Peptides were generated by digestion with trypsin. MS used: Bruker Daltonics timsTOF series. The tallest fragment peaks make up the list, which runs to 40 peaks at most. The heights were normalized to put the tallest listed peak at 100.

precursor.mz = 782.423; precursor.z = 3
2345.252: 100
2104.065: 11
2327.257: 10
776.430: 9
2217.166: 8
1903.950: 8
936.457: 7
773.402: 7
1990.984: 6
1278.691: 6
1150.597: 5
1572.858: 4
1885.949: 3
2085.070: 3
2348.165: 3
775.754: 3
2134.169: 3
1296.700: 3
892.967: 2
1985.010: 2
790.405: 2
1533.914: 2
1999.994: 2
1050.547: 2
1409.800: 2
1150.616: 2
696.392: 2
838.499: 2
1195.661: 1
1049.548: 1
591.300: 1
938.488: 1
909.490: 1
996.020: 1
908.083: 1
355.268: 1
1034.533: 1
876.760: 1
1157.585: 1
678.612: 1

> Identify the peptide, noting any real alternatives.
* KLLSPEVANDKTLYPDAETIK (0.99)

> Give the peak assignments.
355.27	b3
696.39	b13-H2O++
773.40	y7
838.50	b8
892.97	b16++
936.46	y8
1034.53	b19-H2O++
1049.55	y9
1050.55	b10-NH3
1150.60	y10
1195.66	b11
1278.69	y11
1296.70	b12
1409.80	b13
1572.86	b14
1885.95	y17-H2O
1903.95	y17
1985.01	b18
1990.98	y18
2104.07	y19
2217.17	y20
2345.25	p